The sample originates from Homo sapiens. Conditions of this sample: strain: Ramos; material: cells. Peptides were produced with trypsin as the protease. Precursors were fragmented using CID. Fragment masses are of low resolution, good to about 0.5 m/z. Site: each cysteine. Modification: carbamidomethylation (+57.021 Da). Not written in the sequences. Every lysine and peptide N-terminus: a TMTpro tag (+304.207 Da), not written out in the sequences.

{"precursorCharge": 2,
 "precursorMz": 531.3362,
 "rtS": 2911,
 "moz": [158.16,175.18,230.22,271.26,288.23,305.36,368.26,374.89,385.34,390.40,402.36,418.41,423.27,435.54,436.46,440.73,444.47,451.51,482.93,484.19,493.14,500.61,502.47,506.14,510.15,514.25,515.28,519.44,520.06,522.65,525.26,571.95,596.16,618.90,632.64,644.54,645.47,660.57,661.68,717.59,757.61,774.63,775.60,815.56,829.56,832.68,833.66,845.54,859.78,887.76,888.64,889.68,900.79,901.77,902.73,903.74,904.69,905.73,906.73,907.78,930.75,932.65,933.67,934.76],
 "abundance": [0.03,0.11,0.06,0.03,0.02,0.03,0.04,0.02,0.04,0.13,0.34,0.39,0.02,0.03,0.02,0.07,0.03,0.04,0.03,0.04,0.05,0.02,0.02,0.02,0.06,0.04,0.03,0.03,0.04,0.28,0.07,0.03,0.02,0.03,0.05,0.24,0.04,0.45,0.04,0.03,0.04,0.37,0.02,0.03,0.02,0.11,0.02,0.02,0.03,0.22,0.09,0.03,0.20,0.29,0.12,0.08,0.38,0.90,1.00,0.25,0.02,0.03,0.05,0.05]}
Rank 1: LELGLGR [tentative, 60%]; LELGGLR [doubtful, 30%]
These differ by one swap of neighbours.
Observed mass: 1060.658 Da
Ions assigned, assuming the first: y(1) at 175.18, y(4) at 402.36, y(6) at 644.54, b(1) at 418.41, b(3) at 660.57, b(4) at 717.59, b(6) at 887.76, y(1)-17 at 158.16, y(4)-17 at 385.34, a(1) at 390.40, a(2) at 519.44, precursor-18^2 at 522.65, y(6) M+1 at 645.47, b(3) M+1 at 661.68, b(6) M+1 at 888.64